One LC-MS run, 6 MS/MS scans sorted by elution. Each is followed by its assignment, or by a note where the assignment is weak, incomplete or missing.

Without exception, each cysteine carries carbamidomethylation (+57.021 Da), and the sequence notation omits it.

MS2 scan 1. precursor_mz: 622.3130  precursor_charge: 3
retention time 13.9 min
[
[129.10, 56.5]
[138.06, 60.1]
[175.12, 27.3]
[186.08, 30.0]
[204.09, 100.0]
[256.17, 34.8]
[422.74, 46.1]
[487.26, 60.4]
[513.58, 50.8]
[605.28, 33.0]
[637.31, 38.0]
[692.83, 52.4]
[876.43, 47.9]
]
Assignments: 175.12 is y1 +R, 422.74 is y7²⁺, 487.26 is y8²⁺ +E, 637.31 is y12²⁺, 256.17 is b3 +AAL, 692.83 is y13-NH3²⁺
Candidate peptides: {"AALAHQGGADEPLTDSRR": "highly likely, 90%"}
Modifications: none
Molecular formula: C76H125N27O28
Backbone bonds with an ion: 5 of 17
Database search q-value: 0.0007
Source protein: Fumarylacetoacetate (FAA) hydrolase family protein (CCNA_01486, A0A0H3C821)

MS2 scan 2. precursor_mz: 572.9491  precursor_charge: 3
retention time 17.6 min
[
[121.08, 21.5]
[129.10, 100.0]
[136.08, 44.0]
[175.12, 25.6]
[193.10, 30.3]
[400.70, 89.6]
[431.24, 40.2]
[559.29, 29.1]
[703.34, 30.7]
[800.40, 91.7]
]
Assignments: 175.12 is y1 +R, 431.24 is y4 +GAQ, 559.29 is y5 +Q, 703.34 is y7 +GS, 800.40 is y8 +P, 400.70 is y8²⁺
Candidate peptides: {"MGGDLKSVEPGSQGAQR": "highly likely, 90%"}
Modifications: none
Molecular formula: C69H117N23O26S
Backbone bonds with an ion: 5 of 16
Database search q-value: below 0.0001
Source protein: Fumarylacetoacetate hydrolase family protein (xylX, A0A0H3C4T2)

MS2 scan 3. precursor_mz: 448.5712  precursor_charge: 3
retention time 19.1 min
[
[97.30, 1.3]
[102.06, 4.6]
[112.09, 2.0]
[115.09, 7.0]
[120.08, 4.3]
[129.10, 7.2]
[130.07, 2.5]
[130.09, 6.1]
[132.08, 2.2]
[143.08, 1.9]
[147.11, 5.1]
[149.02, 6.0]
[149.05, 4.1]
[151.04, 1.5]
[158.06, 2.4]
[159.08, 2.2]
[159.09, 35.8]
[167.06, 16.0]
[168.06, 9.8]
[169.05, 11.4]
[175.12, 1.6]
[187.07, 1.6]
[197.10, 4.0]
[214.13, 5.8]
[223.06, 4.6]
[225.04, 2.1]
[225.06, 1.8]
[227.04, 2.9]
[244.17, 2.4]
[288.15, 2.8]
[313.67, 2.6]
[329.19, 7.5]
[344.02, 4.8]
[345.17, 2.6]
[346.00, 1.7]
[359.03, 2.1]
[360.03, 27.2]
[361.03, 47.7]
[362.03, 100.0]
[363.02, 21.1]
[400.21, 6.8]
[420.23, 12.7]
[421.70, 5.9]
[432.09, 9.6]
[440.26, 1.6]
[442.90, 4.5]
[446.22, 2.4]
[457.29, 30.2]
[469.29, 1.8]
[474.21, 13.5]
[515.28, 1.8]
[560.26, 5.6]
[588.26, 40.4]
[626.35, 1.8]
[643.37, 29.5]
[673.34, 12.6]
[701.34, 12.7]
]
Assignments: 147.11 is y1 +K, 244.17 is y2 +P, 457.29 is y4 +GR, 643.37 is y5 +W, 288.15 is b2 +RM, 345.17 is b3 +G, 474.21 is b4 +E, 588.26 is b5 +N, 701.34 is b6 +L, 129.10 is y1-H2O, 130.09 is y1-NH3, 440.26 is y4-NH3, 626.35 is y5-NH3, 313.67 is y5-NH3²⁺, 446.22 is a4, 560.26 is a5, 673.34 is a6, 442.90 is parent-NH3³⁺, 102.06 is Imm-E, 112.09 is Imm-R-NH3, 159.09 is Imm-W
Candidate peptides: {"RMGENLWGRPK": "almost certain, 99%"}
Modifications: none
Molecular formula: C58H94N20O15S
Backbone bonds with an ion: 8 of 10
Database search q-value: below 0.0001
Source protein: Small ribosomal subunit protein uS4 (rpsD, B8H053)

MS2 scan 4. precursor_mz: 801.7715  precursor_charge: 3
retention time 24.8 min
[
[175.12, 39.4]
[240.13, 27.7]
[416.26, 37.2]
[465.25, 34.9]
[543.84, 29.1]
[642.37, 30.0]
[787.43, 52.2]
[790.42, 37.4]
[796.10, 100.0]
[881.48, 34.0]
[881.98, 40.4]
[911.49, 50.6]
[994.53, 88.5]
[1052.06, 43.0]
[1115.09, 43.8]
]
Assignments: 175.12 is y1 +R, 416.26 is y3 +IQ, 642.37 is y5 +PE, 911.49 is y8 +PAT, 465.25 is b10²⁺, 881.48 is b20²⁺, 994.53 is b22²⁺ +PE, 1115.09 is b24²⁺ +IQ, 796.10 is parent-NH3³⁺, 240.13 is int. PAA, 881.98 is b20²⁺ 13C
Candidate peptides: {"GPGGPPRGPRPGVPAAAPATPEIQR": "about even, 60%"}

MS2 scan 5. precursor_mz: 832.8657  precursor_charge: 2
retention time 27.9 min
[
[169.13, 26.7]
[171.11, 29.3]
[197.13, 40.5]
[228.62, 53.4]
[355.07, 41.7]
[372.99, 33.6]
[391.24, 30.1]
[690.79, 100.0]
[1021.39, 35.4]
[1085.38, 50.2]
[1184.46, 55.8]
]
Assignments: 1085.38 is y9, 1184.46 is y10 +V, 690.79 is y12²⁺ +PV, 171.11 is b2 +VA, 1021.39 is y9-CH4SO, 169.13 is int. PV-CO, 197.13 is int. PV
Candidate peptides: {"VANPVVDM[Oxidation]DGDEMTR": "more likely than not, 65%", "VANPVVDMDGDEM[Oxidation]TR": "less likely, 25%"}
Source protein: Isocitrate dehydrogenase [NADP] (CCNA_02607, A0A0H3C9I5)

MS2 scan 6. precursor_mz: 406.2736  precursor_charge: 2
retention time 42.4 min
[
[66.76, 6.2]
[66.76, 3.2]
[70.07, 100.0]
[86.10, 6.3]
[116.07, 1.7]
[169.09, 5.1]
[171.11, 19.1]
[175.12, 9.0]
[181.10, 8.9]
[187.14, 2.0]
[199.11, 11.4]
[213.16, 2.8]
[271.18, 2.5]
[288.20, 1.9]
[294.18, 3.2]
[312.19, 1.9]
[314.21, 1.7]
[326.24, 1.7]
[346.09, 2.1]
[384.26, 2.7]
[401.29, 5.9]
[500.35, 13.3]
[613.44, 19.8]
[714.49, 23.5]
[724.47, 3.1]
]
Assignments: 175.12 is y1 +R, 288.20 is y2 +L, 401.29 is y3 +L, 500.35 is y4 +V, 613.44 is y5 +L, 714.49 is y6 +T, 199.11 is b2 +PT, 312.19 is b3 +L, 271.18 is y2-NH3, 384.26 is y3-NH3, 181.10 is b2-H2O, 294.18 is b3-H2O, 171.11 is a2, 213.16 is int. LV, 314.21 is int. TLV, 326.24 is int. LVL, 70.07 is Imm-P, 86.10 is Imm-L/I
Candidate peptides: {"PTLVLLR": "almost certain, 99%"}
Modifications: none
Molecular formula: C38H70N10O9
Backbone bonds with an ion: 6 of 6
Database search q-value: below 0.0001
Source protein: 2,3-bisphosphoglycerate-dependent phosphoglycerate mutase (gpmA, B8GYN6)

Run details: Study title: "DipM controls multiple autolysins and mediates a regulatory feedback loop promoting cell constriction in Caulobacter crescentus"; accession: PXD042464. The origin of the sample is Caulobacter vibrioides. The sample: strain: NA1000 derivative; material: cells; extract: anti-FLAG co-immunoprecipitation after formaldehyde crosslinking. The digestion used trypsin. Instrument and fragmentation method: Q Exactive Plus, HCD.